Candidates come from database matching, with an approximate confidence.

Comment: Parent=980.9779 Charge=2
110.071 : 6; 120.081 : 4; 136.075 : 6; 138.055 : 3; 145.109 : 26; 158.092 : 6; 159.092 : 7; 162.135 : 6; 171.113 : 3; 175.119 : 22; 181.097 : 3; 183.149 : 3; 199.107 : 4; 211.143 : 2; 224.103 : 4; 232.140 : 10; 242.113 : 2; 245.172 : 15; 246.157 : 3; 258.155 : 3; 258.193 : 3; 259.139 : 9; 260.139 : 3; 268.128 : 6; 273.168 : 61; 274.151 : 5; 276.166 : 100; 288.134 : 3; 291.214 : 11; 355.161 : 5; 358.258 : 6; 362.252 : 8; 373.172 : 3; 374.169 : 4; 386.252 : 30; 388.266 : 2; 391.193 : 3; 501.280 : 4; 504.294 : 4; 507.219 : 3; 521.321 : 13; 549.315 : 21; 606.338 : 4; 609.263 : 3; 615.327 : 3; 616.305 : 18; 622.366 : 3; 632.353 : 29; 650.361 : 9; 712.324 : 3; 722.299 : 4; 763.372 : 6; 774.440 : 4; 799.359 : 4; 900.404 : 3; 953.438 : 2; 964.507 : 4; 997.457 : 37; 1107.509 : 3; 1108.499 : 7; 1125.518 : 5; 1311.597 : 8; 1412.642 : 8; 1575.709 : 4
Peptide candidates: {"(+144.10)-QLYTWQPTSSFSDTR": 0.99}
Formula: C85[13C]3H129N22[15N]O28; Calculated monoisotopic mass: 1959.9448 Da; Error: -1.8 ppm; Share of listed intensity explained: 78%; Backbone bonds with an ion: 12 of 14; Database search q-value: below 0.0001; Protein match: Spermidine/spermine N(1)-acetyltransferase-like protein 1 (Satl1, Q9D5N8); Location: 444-458; Protein's organism: Mus musculus; Measured neutral mass: 1959.941 Da; Order taken from the database: S10-S12
Fragment matches:
120.081: imm(F)
136.075: imm(Y)
145.109: whole tag
158.092: y1-NH3
159.092: imm(W)
171.113: internal-PT-CO
175.119: y1
181.097: internal-PT-H2O
199.107: internal-PT
245.172: a1
258.155: y2-H2O
259.139: y2-NH3
260.139: internal-TW-CO
273.168: b1
276.166: y2
288.134: internal-TW
358.258: a2
373.172: internal-PTSS
374.169: y3-NH3
386.252: b2
391.193: y3
521.321: a3
549.315: b3
622.366: a4
632.353: b4-H2O
650.361: b4
712.324: y6
799.359: y7
900.404: y8
964.507: b6
997.457: y9
1107.509: y10-H2O
1108.499: y10-NH3
1125.518: y10
1311.597: y11
1412.642: y12
1575.709: y13

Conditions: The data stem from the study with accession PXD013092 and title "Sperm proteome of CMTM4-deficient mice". The sample comes from Mus musculus. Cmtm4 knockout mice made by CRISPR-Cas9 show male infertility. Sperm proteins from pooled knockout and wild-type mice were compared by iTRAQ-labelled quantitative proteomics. Sample details: material: sperm; itraq mix: Cmtm4 knockout and wild type. The proteins had been digested by trypsin. Acquisition was done on Q Exactive.